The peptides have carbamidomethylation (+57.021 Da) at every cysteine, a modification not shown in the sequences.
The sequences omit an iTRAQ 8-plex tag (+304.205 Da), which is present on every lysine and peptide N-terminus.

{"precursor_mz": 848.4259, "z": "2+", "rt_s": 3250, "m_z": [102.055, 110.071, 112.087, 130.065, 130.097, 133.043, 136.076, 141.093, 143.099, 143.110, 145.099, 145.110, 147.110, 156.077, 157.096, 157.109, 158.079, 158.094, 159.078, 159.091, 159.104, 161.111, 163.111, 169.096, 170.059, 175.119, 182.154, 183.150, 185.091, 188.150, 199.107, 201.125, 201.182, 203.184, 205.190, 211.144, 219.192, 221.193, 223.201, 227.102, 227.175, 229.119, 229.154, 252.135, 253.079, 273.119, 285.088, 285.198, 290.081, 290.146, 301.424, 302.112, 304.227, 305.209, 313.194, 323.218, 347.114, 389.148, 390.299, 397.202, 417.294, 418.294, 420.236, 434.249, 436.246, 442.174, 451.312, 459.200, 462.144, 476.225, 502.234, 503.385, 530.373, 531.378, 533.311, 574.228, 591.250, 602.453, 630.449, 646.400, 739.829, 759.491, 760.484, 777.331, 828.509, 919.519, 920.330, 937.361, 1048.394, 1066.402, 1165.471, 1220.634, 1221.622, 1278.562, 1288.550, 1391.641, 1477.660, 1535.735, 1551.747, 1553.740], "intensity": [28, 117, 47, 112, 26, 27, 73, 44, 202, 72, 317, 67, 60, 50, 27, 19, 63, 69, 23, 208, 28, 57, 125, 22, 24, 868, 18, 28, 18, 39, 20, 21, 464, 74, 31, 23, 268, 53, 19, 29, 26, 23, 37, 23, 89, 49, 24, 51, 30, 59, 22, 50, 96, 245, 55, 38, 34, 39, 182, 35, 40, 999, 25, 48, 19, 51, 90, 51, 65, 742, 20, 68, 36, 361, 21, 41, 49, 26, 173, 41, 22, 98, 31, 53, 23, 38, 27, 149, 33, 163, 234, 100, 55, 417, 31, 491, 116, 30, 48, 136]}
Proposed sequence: LLVECWDWDR - 99%
Formula: C70[13C]7H114N19[15N]O21S; Theoretical neutral mass: 1694.8393 Da; Share of listed intensity explained: 55%; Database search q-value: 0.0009; Precursor neutral mass: 1694.837 Da
What each peak is:
mz,ion
102.055,imm. E
112.087,imm. R-NH3
133.043,imm. C(cam)
157.109,y1-H2O
158.094,y1-NH3
159.091,imm. W
175.119,y1
201.125,int(VE-CO)
229.119,int(VE)
273.119,y2-NH3
290.081,int(EC)
290.146,y2
302.112,int(WD)
347.114,int(CW)
389.148,int(VEC)
390.299,a1
418.294,b1
459.200,y3-NH3
462.144,int(CWD)
476.225,y3
502.234,int(LVEC)
503.385,a2
531.378,b2
574.228,y4-NH3
591.250,y4
602.453,a3
630.449,b3
759.491,b4
777.331,y5
919.519,b5
920.330,y6-NH3
937.361,y6
1048.394,y7-H2O
1066.402,y7
1165.471,y8
1220.634,b7
1278.562,y9

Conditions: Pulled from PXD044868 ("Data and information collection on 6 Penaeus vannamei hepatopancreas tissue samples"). The material is from Penaeus vannamei. Sample conditions: material: hepatopancreas; treatment: white spot syndrome virus infection; time: 12 h post infection. Cleaved with trypsin. Recorded on Q Exactive HF.